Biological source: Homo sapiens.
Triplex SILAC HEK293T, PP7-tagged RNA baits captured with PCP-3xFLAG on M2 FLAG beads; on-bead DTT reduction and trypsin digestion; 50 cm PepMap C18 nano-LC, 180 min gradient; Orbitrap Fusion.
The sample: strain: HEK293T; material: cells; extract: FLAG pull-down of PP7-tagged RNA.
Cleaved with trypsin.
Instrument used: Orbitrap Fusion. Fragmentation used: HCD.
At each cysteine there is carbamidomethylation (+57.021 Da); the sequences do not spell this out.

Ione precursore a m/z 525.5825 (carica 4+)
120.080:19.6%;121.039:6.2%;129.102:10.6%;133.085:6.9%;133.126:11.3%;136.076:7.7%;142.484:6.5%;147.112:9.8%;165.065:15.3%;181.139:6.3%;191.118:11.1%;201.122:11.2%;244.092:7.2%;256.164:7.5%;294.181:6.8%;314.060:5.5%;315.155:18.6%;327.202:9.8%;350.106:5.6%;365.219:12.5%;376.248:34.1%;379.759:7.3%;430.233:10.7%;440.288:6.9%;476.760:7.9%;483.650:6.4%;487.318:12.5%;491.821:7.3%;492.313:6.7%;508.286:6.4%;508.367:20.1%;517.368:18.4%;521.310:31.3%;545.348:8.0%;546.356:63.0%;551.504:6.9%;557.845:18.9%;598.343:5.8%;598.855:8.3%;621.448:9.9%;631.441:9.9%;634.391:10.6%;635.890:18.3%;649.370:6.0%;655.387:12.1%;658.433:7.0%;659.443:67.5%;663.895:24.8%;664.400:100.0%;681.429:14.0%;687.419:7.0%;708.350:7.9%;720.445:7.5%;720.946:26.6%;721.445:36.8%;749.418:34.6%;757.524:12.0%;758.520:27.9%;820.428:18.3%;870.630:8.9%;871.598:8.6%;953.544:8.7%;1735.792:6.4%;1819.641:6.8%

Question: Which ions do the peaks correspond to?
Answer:
* 664.400 = y13²⁺
* 659.443 = b7
* 546.356 = b6
* 721.445 = y14²⁺ 13C
* 376.248 = y4
* 758.520 = y7
* 720.946 = y14²⁺
* 508.367 = y5
* 557.845 = y10²⁺
* 635.890 = y12²⁺
* 655.387 = y13-H2O²⁺
* 133.126 = y1-H2O
* 631.441 = a7
* 621.448 = y6
* 327.202 = int. LAAA
* 871.598 = y8
* 598.855 = y11-NH3²⁺
* 256.164 = int. LAA
* 379.759 = y7²⁺
* 491.821 = y9-NH3²⁺
* 244.092 = int. DQ

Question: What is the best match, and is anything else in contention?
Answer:
#1 SK[+4.0251]LAAAILGGVDQIHIK[+4.0251]PGAK[+4.0251], confident

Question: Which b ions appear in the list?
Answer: b6 and b7.

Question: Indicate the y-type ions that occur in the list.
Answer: y4, y5, y6, y7, y8, y10, y12, y13 and y14.